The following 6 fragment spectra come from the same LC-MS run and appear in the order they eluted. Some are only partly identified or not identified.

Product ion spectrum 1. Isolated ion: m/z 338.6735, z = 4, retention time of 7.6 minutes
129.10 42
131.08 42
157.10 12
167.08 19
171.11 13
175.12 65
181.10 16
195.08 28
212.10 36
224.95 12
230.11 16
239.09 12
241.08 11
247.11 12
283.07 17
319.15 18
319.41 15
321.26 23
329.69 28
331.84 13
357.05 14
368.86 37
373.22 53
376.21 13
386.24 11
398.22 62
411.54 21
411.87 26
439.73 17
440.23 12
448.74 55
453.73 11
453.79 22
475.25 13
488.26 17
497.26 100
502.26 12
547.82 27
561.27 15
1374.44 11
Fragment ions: 175.12 [y1 +R], 373.22 [y3 +PT], 502.26 [y4 +E], 329.69 [y5^2 +R], 398.22 [y6^2 +H], 448.74 [y7^2 +T], 497.26 [y8^2 +P], 331.84 [y8^3], 230.11 [b2 +TQ], 439.73 [y7-H2O^2], 440.23 [y7-NH3^2], 488.26 [y8-H2O^2], 212.10 [b2-H2O]
Proposed peptide: TQEPTHREPTR - secure
PTMs: none
Theoretical neutral mass: 1350.6640 Da
Protein match: KN motif and ankyrin repeat domain-containing protein 2 (KANK2, Q63ZY3)
Protein positions: 449-459

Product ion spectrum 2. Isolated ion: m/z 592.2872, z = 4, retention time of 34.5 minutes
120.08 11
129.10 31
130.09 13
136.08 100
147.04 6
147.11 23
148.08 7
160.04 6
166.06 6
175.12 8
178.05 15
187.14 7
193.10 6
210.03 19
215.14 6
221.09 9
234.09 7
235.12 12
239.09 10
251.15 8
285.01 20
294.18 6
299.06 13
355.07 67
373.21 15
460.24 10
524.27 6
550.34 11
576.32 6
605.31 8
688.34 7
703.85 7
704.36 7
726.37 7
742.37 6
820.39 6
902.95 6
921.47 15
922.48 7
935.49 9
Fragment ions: 147.11 [y1 +K], 294.18 [y2 +F], 605.31 [y5 +SAH[+15.9949]], 742.37 [y6 +H], 726.37 [y13^2], 902.95 [y16^2 +SEH], 221.09 [b2 +YG], 129.10 [y1-H2O], 130.09 [y1-NH3], 193.10 [a2], 373.21 [internal TLGT], 120.08 [F immonium], 136.08 [Y immonium]
Proposed peptide: YGNQVSEHTLGTVHTHSAH[+15.9949]FK - outside chance

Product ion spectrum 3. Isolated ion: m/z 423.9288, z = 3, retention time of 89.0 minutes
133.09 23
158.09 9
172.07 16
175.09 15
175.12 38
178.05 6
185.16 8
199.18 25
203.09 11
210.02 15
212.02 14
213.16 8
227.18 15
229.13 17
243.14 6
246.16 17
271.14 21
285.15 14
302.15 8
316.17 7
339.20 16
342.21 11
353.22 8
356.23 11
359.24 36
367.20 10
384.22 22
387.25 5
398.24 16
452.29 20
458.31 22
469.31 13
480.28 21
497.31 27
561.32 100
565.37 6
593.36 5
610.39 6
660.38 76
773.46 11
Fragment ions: 175.12 [y1 +R], 246.16 [y2 +A], 359.24 [y3 +L], 458.31 [y4 +V], 561.32 [y5 +C], 660.38 [y6 +V], 773.46 [y7 +L], 227.18 [b2 +LL], 398.24 [b4 +GN], 497.31 [b5 +V], 610.39 [b6 +L], 158.09 [y1-NH3], 229.13 [y2-NH3], 342.21 [y3-NH3], 480.28 [b5-NH3], 593.36 [b6-NH3], 199.18 [a2], 469.31 [a5], 172.07 [internal GN], 175.09 [internal VC-CO], 185.16 [internal VL-CO], 203.09 [internal VC], 213.16 [internal VL], 271.14 [internal GNV], 285.15 [internal LGN], 302.15 [internal VCV], 316.17 [internal LVC], 384.22 [internal LGNV]
Proposed peptide: LLGNVLVCVLAR - secure
PTMs: none
Theoretical neutral mass: 1268.7639 Da
Protein match: Hemoglobin subunit delta (HBD, P02042)
Protein positions: 106-117

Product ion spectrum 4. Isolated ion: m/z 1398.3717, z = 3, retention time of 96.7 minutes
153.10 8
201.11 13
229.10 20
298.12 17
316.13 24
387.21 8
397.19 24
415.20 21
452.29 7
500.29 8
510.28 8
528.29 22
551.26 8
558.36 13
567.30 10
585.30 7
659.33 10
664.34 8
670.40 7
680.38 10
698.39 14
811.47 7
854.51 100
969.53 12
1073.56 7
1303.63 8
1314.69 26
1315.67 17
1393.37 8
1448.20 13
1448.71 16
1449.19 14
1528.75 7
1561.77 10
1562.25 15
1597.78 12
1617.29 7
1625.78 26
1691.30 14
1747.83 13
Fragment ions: 558.36 [y5], 854.51 [y8 +PAQ], 969.53 [y9 +D], 1314.69 [y12 +GC[+57.0215]K], 1448.20 [y26^2], 1561.77 [y28^2 +NI], 1625.78 [y30^2 +GA], 1691.30 [y31^2 +M], 1747.83 [y32^2 +L], 1303.63 [y36^3], 698.39 [b7], 811.47 [b8 +L], 1617.29 [y30-NH3^2], 153.10 [b2-H2O], 680.38 [b7-H2O], 670.40 [a7], 201.11 [internal PM-CO], 229.10 [internal PM], 298.12 [internal PMS-H2O], 316.13 [internal PMS], 415.20 [internal PMSV], 528.29 [internal PMSVL], 659.33 [internal PMSVLM]
Proposed peptide: LGIPMSVLMGANIASEVADEKFC[+57.0215]ETTIGC[+57.0215]KDPAQGQLLK as its M+1 isotope - uncertain

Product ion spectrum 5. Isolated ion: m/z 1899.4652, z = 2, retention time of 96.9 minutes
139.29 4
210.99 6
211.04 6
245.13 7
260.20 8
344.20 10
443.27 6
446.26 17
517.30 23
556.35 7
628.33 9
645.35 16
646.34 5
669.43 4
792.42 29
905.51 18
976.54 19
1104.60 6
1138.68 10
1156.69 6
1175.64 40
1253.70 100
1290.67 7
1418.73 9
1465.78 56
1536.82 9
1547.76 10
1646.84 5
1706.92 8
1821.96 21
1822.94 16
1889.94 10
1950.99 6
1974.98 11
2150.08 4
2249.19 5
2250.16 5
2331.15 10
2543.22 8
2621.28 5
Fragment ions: 260.20 [y2 +LK], 446.26 [y4 +GE], 517.30 [y5 +A], 645.35 [y6 +Q], 792.42 [y7 +F], 905.51 [y8 +L], 976.54 [y9 +A], 1104.60 [y10 +Q], 1175.64 [y11 +A], 1290.67 [y12 +D], 1418.73 [y13 +Q], 1547.76 [y14 +E], 1646.84 [y15 +V], 1974.98 [y18 +EAQ], 2331.15 [y22], 2543.22 [y24 +PD], 245.13 [b2 +ML], 344.20 [b3 +V], 443.27 [b4 +V], 556.35 [b5 +L], 669.43 [b6 +L], 1138.68 [b10], 1253.70 [b11 +D], 1465.78 [b13 +PD], 1536.82 [b14 +A], 1706.92 [b16 +GI], 1821.96 [b17 +D], 1950.99 [b18 +E], 2150.08 [b20 +AQ], 2621.28 [b24], 628.33 [y6-NH3], 1889.94 [precursor-NH3^2]
Proposed peptide: MLVVLLQANRDPDAGIDEAQVEQDAQALFQAGELK as its M+2 isotope - secure
PTMs: none
Theoretical neutral mass: 3794.9149 Da
Protein match: Annexin A5 (ANXA5, P08758)
Protein positions: 152-186

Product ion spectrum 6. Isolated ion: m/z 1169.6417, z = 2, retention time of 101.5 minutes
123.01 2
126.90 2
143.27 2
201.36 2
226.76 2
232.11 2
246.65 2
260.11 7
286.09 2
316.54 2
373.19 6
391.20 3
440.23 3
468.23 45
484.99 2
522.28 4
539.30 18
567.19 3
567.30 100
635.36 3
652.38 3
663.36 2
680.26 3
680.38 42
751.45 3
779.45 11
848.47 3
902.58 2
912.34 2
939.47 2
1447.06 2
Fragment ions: -
Proposed peptide: no confident match

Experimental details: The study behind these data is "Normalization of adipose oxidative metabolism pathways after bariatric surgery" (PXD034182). This sample is of Homo sapiens origin. Label-free proteomics of human abdominal subcutaneous and visceral adipose tissue from people with severe obesity undergoing bariatric surgery, follow-up subcutaneous samples 6 months after surgery, and tissue from nonobese controls. The aim is to characterise obesity- and surgery-related changes in adipose mitochondrial and oxidative metabolism pathways. Sample details: material: subcutaneous abdominal adipose tissue; clinical group: morbid obesity; time: baseline (at surgery). The digesting enzyme was trypsin. Which instrument and fragmentation? Q Exactive HF and HCD.